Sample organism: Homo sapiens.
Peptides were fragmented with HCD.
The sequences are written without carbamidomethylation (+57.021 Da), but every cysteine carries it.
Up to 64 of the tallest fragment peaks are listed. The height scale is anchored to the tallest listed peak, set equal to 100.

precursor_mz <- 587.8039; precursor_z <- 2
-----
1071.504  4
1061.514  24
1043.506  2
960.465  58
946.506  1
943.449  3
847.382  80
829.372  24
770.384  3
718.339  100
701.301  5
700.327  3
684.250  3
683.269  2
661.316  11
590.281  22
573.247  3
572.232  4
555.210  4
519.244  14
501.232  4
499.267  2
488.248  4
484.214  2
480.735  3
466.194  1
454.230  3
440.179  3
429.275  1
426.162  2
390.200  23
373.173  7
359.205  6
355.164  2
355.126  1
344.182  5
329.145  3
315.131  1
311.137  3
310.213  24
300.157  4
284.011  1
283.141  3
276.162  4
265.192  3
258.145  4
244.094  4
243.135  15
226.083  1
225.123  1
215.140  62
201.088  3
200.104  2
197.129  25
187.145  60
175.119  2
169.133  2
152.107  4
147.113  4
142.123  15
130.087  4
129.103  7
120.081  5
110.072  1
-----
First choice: ITIEGAAENEK (99%)
PTMs: none
Elemental formula: C49H83N13O20
Precursor mass error: +4.7 ppm
Intensity explained: 86%
Cleavages seen: 9 of 10
Observed mass: 1173.593 Da
Stretches of unproven order: N9-E10
Peaks accounted for: y1 147.113, y3 390.200, y4 519.244, y5 590.281, y6 661.316, y7 718.339, y8 847.382, y9 960.465, y9²⁺ 480.735, y10 1061.514, b2 215.140, y1-H2O 129.103, y1-NH3 130.087, y2-H2O 258.145, y3-NH3 373.173, y4-H2O 501.232, y7-H2O 700.327, y8-H2O 829.372, y9-NH3 943.449, y10-H2O 1043.506, b2-H2O 197.129, b3-H2O 310.213, a2 187.145, int. GAA 200.104, int. AE 201.088, int. IE-H2O 225.123, int. EN-H2O 226.083, int. IE 243.135, int. EN 244.094, int. IEG 300.157, int. AEN 315.131, int. EGAA 329.145, int. TIE 344.182